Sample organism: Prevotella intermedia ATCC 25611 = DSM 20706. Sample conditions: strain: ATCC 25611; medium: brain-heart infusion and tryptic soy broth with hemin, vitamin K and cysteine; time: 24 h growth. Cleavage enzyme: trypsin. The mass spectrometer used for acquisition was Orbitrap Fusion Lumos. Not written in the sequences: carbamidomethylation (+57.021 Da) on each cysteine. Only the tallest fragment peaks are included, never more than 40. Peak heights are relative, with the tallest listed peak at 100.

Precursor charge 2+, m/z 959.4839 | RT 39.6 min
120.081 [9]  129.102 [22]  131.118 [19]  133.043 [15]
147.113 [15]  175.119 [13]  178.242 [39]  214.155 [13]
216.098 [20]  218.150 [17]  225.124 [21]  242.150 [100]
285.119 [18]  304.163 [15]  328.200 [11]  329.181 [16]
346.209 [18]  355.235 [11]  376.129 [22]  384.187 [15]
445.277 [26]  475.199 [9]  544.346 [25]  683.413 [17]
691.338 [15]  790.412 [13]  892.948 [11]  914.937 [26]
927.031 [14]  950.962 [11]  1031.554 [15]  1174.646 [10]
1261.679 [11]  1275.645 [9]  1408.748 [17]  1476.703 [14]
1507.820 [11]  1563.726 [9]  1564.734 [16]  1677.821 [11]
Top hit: IQLSSDNEMQEVVVQAK (confidence 99%)
Calculated monoisotopic mass: 1916.9513 Da; Precursor error: +1.0 ppm; Intensity explained: 50%; Neutral mass: 1916.953 Da; Peptide ends: one end was not made by the enzyme; Order taken from the database: I1-Q2, S5-E8, M9-V12
Ions assigned:
120.081 [9](unassigned)  129.102 [22](y1-H2O)  131.118 [19](unassigned)  133.043 [15](unassigned)
147.113 [15](y1)  175.119 [13](unassigned)  178.242 [39](unassigned)  214.155 [13](a2)
216.098 [20](unassigned)  218.150 [17](y2)  225.124 [21](b2-NH3)  242.150 [100](b2)
285.119 [18](unassigned)  304.163 [15](unassigned)  328.200 [11](y3-H2O)  329.181 [16](y3-NH3)
346.209 [18](y3)  355.235 [11](b3)  376.129 [22](unassigned)  384.187 [15](unassigned)
445.277 [26](y4)  475.199 [9](unassigned)  544.346 [25](y5)  683.413 [17](unassigned)
691.338 [15](unassigned)  790.412 [13](unassigned)  892.948 [11](unassigned)  914.937 [26](unassigned)
927.031 [14](unassigned)  950.962 [11](precursor-NH3 2+)  1031.554 [15](y9)  1174.646 [10](unassigned)
1261.679 [11](unassigned)  1275.645 [9](unassigned)  1408.748 [17](unassigned)  1476.703 [14](y13)
1507.820 [11](unassigned)  1563.726 [9](y14)  1564.734 [16](y14 13C)  1677.821 [11](unassigned)